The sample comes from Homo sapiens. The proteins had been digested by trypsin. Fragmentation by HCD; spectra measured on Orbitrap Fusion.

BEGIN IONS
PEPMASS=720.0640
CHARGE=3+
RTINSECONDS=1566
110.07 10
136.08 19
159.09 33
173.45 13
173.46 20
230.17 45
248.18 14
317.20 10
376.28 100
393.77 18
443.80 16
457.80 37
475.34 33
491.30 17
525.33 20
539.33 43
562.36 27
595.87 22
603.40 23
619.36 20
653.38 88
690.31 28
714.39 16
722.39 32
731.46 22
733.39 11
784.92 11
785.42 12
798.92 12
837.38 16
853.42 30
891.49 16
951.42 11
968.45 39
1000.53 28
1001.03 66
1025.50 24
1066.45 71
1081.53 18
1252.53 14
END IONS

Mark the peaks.
ion	m/z
y1	376.28
y2	562.36
y3	722.39
y4	853.42
y5	968.45
y6	1081.53
b3++	393.77
b4++	457.80
b5++	539.33
b6++	595.87
b7++	653.38
b9++	798.92
y5-NH3	951.42
parent-NH3+++	714.39
Y immonium	136.08
W immonium	159.09
intact tag	230.17

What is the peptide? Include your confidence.
[TMT6plex]-K[TMT6plex]AQQYLDMC[Carbamidomethyl]WK[TMT6plex] (almost certain, 99%)

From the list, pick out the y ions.
y1, y2, y3, y4, y5 and y6.